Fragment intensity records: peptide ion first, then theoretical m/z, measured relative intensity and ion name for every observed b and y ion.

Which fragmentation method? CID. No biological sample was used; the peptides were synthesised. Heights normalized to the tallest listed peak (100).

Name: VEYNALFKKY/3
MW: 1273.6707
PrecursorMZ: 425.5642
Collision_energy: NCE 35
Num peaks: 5
229.118 11 b2
442.255 2 y7^2+
523.787 100 y8^2+
585.340 1 y4
588.308 21 y9^2+

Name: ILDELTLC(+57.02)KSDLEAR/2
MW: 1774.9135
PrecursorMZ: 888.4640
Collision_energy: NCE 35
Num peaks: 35
342.202 7 b3
375.199 12 y3
409.722 3 y7^2+
471.245 7 b4
488.283 39 y4
489.737 6 y8^2+
543.797 1 b9^2+
546.279 1 y9^2+
584.329 4 b5
596.803 7 y10^2+
603.310 14 y5
644.826 4 b11^2+
653.345 10 y11^2+
685.377 12 b6
690.342 52 y6
701.368 3 b12^2+
717.867 23 y12^2+
775.380 26 y13^2+
798.461 7 b7
801.408 4 b14^2+
818.437 52 y7
831.922 12 y14^2+
958.491 13 b8
978.467 100 y8
1086.586 6 b9
1091.551 71 y9
1173.618 9 b10
1192.599 70 y10
1288.645 36 b11
1305.683 20 y11
1401.729 3 b12
1434.726 3 y12
1530.772 14 b13
1549.753 7 y13
1601.809 9 b14

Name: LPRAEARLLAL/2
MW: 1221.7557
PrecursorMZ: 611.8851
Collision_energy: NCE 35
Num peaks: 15
203.139 2 y2
367.245 4 b3
397.735 13 b7^2+
438.282 2 b4
454.277 6 b8^2+
506.817 16 y9^2+
510.819 10 b9^2+
546.338 14 b10^2+
555.343 100 y10^2+
567.325 26 b5
585.408 2 y5
638.362 2 b6
656.445 31 y6
785.488 4 y7
856.525 17 y8

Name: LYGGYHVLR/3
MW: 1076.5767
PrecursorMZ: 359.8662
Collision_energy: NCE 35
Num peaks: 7
175.119 1 y1
277.155 9 b2
346.164 1 b6^2+
372.711 2 y6^2+
387.271 1 y3
401.222 100 y7^2+
482.754 24 y8^2+

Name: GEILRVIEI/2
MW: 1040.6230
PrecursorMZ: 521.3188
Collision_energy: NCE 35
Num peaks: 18
187.071 3 b2
261.145 24 y2
300.155 5 b3
371.745 6 y6^2+
374.229 6 y3
391.250 5 b7^2+
413.239 4 b4
428.287 10 y7^2+
455.771 89 b8^2+
473.297 6 y4
492.808 5 y8^2+
569.341 7 b5
629.398 8 y5
668.409 12 b6
742.482 9 y6
781.493 100 b7
855.566 6 y7
910.536 42 b8

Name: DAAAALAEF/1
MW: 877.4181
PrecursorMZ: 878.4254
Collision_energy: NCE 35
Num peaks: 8
400.183 5 b5
479.250 4 y4
513.267 17 b6
550.287 3 y5
584.304 37 b7
621.324 3 y6
692.361 3 y7
713.346 100 b8

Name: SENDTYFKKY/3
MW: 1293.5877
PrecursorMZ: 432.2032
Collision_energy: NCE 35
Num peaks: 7
217.082 9 b2
425.229 5 y6^2+
446.152 1 b4
482.742 5 y7^2+
539.764 100 y8^2+
585.340 1 y4
604.285 6 y9^2+

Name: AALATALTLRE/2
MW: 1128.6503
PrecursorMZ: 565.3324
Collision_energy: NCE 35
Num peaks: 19
256.166 3 b3
304.162 9 y2
327.203 6 b4
417.246 9 y3
428.250 5 b5
491.806 100 b10^2+
494.295 5 y9^2+
499.287 11 b6
518.293 17 y4
529.814 2 y10^2+
612.372 12 b7
631.377 17 y5
702.414 11 y6
713.419 7 b8
803.462 14 y7
826.503 4 b9
874.499 5 y8
982.604 20 b10
987.583 2 y9

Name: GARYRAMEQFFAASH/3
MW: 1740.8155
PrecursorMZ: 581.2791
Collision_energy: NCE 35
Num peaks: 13
243.109 4 y2
314.146 1 y3
385.183 2 y4
468.229 5 b8^2+
468.714 2 y8^2+
532.251 4 y5
569.753 8 y10^2+
605.793 4 b10^2+
679.320 10 y6
714.846 26 b12^2+
729.335 2 y12^2+
750.364 61 b13^2+
793.880 100 b14^2+

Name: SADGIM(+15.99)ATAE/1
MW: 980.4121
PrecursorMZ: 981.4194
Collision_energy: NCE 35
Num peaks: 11
320.145 4 y3
391.182 4 y4
444.209 2 b5
538.218 29 y5
591.244 18 b6
651.302 4 y6
662.281 38 b7
708.323 7 y7
763.329 62 b8
823.350 24 y8
834.366 100 b9

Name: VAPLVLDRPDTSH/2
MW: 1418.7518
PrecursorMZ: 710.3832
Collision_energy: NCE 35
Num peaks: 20
344.156 3 y3
381.250 4 b4
470.728 2 y8^2+
480.318 3 b5
520.262 2 y9^2+
538.809 7 b10^2+
556.236 7 y5
576.804 1 y10^2+
593.402 3 b6
625.330 100 y11^2+
660.849 8 y12^2+
827.364 9 y7
864.530 7 b8
940.448 16 y8
1039.517 5 y9
1076.610 6 b10
1152.601 2 y10
1177.658 2 b11
1249.654 3 y11
1264.690 7 b12